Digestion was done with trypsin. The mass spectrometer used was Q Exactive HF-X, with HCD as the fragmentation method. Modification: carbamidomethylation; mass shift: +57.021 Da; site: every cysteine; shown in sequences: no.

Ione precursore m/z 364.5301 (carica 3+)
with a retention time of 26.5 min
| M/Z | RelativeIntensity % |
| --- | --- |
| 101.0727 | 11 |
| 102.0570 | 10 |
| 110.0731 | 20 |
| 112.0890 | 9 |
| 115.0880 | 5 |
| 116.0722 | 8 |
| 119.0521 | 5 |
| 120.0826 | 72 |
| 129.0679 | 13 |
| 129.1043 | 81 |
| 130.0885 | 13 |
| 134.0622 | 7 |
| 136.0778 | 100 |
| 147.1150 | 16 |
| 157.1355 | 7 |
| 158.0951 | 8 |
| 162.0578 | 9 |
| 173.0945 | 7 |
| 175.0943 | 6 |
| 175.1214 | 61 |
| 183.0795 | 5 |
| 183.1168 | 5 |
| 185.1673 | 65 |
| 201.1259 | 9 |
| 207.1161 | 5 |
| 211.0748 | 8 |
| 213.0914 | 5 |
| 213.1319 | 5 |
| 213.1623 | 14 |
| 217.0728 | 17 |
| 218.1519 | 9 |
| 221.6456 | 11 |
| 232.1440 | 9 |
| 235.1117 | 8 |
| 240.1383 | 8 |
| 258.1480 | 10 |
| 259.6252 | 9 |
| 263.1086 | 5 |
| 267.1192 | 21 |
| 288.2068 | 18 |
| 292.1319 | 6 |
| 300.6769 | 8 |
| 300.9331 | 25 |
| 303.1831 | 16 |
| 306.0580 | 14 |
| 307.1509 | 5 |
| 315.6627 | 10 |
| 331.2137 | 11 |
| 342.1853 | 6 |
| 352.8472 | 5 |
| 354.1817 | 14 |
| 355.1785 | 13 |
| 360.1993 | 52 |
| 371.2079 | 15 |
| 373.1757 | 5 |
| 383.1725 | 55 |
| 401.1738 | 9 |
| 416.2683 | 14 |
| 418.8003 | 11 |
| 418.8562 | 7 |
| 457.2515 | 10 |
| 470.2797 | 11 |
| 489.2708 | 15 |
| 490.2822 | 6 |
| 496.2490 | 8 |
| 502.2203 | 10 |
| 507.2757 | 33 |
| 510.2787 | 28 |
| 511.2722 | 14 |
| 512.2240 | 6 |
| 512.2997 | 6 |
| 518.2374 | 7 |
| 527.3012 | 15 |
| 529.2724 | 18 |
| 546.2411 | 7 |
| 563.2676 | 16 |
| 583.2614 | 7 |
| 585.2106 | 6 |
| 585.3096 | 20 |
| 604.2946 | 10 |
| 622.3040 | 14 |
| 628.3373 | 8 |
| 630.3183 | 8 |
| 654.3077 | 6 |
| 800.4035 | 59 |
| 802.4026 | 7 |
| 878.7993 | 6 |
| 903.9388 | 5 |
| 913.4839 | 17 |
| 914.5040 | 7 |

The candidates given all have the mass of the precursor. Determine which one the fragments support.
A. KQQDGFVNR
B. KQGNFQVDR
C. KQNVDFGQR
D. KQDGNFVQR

Best fit: C
The number of matched b and y ions is 2 for A, 1 for B, 8 for C and 2 for D.

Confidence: 0.99
Annotated peaks:
  175.1214 y1
  303.1831 y2
  360.1993 y3
  507.2757 y4
  622.3040 y5
  371.2079 b3
  470.2797 b4
  585.3096 b5
  158.0951 y1-NH3
  604.2946 y5-H2O
  240.1383 b2-NH3
  354.1817 b3-NH3
  342.1853 int. QNV
  101.0727 immonium Q
  112.0890 immonium R-NH3
  120.0826 immonium F